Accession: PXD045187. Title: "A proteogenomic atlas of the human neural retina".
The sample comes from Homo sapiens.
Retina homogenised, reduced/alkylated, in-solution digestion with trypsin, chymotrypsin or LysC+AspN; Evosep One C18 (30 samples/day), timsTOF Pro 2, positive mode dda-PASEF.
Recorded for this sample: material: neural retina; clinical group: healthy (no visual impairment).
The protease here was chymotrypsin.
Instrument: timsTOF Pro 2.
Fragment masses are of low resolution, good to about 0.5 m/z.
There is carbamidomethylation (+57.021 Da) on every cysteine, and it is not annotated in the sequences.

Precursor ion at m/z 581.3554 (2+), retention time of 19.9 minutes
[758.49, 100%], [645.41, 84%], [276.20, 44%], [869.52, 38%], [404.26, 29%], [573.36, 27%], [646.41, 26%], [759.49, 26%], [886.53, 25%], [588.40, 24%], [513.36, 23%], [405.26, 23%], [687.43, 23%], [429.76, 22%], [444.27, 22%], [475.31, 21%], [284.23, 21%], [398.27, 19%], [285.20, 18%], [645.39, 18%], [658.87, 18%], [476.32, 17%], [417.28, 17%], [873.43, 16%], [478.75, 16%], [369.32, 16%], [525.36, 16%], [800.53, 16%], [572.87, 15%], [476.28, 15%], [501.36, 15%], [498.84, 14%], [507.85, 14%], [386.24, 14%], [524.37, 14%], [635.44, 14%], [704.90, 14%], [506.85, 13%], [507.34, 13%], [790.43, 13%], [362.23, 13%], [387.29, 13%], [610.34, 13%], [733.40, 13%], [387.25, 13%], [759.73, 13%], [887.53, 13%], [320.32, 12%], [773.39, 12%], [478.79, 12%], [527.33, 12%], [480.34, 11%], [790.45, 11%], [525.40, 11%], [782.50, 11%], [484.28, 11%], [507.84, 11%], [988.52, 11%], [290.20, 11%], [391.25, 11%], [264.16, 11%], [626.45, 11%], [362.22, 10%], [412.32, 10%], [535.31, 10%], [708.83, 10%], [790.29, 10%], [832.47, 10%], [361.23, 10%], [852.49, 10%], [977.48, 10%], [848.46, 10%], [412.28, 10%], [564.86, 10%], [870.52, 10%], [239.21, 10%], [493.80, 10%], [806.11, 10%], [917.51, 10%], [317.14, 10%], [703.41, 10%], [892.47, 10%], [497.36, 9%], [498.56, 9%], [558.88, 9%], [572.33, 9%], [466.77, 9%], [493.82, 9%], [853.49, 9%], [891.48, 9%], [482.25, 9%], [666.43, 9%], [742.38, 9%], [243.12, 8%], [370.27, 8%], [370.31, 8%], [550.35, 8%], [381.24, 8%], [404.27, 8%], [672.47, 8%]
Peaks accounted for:
276.20	b2
362.23	y3
386.24	b3-H2O
404.26	b3
475.31	y4
572.33	p-H2O^2
588.40	y5
645.41	y6
646.41	y6 isotope
687.43	b6
758.49	y7
759.49	y7 isotope
782.50	b7-H2O
800.53	b7
869.52	y8-NH3
870.52	y8-NH3 isotope
886.53	y8
887.53	y8 isotope
Suggested sequence: FKQIGIIKTN [secure, 99%]
PTMs: none | Elemental formula: C54H92N14O14 | Mass error: +3.9 ppm | Intensity explained: 34% | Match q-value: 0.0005 | Observed mass: 1160.696 Da